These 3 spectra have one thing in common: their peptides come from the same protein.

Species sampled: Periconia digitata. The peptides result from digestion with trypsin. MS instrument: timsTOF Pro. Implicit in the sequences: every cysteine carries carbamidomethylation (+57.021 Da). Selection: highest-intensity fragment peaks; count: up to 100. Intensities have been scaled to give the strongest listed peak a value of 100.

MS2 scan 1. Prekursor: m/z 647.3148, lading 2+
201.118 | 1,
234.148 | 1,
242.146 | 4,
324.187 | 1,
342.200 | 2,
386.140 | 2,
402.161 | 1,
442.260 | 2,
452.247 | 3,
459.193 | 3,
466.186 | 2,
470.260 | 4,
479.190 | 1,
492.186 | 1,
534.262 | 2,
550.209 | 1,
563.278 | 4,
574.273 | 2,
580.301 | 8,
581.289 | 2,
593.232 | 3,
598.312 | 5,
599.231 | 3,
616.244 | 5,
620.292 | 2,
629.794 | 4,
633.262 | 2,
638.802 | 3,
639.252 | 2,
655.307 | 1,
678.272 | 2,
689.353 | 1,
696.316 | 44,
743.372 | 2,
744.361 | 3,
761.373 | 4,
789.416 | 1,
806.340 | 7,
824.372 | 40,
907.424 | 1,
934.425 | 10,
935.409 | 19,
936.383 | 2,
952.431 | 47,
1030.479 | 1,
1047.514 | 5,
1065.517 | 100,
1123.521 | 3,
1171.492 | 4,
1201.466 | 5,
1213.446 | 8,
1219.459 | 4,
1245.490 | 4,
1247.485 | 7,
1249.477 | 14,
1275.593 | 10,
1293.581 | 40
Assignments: 234.148 y2; 696.316 y6; 824.372 y7; 952.431 y8; 1065.517 y9; 342.200 b3; 470.260 b4; 598.312 b5; 761.373 b6; 934.425 y8-H2O; 935.409 y8-NH3; 1047.514 y9-H2O; 574.273 y10-NH3²⁺; 324.187 b3-H2O; 452.247 b4-H2O; 580.301 b5-H2O; 581.289 b5-NH3; 743.372 b6-H2O; 744.361 b6-NH3; 442.260 a4; 638.802 prec-NH3²⁺; 242.146 int. IQ
Proposed peptides:
  EVIQQYPSDSK - 99%

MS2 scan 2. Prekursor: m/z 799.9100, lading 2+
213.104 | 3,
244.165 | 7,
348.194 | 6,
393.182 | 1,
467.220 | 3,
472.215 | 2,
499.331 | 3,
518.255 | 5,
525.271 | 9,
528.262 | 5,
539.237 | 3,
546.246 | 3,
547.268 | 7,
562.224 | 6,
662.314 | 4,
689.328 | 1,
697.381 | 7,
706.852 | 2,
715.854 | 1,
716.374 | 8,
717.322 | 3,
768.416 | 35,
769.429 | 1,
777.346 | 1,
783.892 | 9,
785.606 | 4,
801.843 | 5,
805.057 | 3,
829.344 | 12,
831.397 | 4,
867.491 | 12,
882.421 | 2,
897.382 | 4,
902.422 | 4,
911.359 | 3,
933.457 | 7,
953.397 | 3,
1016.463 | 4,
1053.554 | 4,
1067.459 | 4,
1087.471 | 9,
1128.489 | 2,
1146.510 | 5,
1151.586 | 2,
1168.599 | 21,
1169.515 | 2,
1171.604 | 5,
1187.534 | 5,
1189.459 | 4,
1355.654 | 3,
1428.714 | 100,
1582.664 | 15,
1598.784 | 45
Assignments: 244.165 y2; 697.381 y6; 768.416 y7; 867.491 y8; 1053.554 y9; 1168.599 y10; 1428.714 y12; 546.246 b5; 831.397 b7; 902.422 b8; 1016.463 b9; 1355.654 b12; 1151.586 y10-NH3; 1128.489 b10-NH3; 518.255 a5; 472.215 int. DWVA; 562.224 int. PYDW
Proposed peptides:
  GLPYDWVANEPIPK - 99%

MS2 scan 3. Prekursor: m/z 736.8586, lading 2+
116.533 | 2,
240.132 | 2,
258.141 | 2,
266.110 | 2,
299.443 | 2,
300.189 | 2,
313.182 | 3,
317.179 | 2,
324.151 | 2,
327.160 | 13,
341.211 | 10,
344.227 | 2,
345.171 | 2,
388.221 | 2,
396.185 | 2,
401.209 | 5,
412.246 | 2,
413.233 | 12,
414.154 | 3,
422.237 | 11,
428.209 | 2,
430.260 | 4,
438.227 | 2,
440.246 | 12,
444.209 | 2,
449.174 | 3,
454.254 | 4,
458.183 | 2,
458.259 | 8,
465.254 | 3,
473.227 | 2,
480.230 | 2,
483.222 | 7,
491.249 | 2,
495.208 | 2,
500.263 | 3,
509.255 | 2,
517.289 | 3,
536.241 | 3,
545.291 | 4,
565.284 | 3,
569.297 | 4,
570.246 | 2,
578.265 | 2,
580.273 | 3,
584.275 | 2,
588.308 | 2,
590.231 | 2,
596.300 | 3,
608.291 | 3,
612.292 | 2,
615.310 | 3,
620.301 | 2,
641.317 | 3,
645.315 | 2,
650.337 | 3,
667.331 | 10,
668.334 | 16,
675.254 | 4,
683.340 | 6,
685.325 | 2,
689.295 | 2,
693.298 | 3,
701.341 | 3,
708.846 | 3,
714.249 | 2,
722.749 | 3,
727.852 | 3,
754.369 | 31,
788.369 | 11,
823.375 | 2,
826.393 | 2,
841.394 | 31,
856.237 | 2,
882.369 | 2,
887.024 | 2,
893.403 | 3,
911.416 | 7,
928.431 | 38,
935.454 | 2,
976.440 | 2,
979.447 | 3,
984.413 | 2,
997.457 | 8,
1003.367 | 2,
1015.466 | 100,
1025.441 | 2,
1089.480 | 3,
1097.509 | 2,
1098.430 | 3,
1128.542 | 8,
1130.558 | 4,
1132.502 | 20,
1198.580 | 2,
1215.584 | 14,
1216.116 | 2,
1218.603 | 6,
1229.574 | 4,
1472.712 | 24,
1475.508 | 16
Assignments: 341.211 y3; 667.331 y6; 754.369 y7; 841.394 y8; 928.431 y9; 1015.466 y10; 1128.542 y11; 1215.584 y12; 608.291 y12²⁺; 258.141 b3; 345.171 b4; 458.259 b5; 545.291 b6; 1132.502 b12; 1229.574 b13; 438.227 y4-H2O; 823.375 y8-H2O; 911.416 y9-NH3; 997.457 y10-H2O; 1198.580 y12-NH3; 240.132 b3-H2O; 327.160 b4-H2O; 440.246 b5-H2O; 701.341 b8-H2O; 788.369 b9-H2O; 317.179 a4; 430.260 a5; 727.852 prec-H2O²⁺; 1472.712 prec; 300.189 int. VSL
Proposed peptides:
  GTVSLSSSSPNDPPK - 99%

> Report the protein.
Glucose-methanol-choline oxidoreductase N-terminal domain-containing protein (PDIGIT_LOCUS3265, A0A9W4U8Q6).

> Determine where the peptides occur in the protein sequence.
GLPYDWVANEPIPK (311-324), EVIQQYPSDSK (325-335), GTVSLSSSSPNDPPK (376-390).

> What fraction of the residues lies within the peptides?
40 of 523 residues covered (8%).